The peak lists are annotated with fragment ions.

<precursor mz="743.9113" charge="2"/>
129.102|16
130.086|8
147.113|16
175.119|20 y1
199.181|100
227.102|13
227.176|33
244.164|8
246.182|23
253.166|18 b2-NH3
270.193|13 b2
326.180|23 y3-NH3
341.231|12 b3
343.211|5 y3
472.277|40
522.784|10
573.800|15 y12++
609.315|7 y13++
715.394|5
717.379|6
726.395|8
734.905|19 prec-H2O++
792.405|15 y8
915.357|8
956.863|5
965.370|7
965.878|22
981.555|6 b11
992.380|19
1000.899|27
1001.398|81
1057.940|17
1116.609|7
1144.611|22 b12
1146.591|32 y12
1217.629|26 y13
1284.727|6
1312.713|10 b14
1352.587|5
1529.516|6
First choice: LRAPGSIGAASYPAR (probable)
Molecular formula: C65H107N21O19; Share of listed intensity explained: 33%; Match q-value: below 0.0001; Protein match: Large ribosomal subunit protein uL3 (rplC, F0REZ2); Species: Cellulophaga lytica

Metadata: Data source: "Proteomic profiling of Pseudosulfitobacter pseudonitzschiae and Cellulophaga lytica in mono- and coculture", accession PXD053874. Organisms in this study: Cellulophaga lytica and Pseudosulfitobacter pseudonitzschiae. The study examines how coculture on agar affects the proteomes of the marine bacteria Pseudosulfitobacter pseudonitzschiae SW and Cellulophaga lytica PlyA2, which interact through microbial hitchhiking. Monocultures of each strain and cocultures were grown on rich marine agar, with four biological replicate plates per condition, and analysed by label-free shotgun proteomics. Proteins were proteolysed with trypsin. Mass spectrometer: Orbitrap Exploris 480. Fragmentation method: HCD.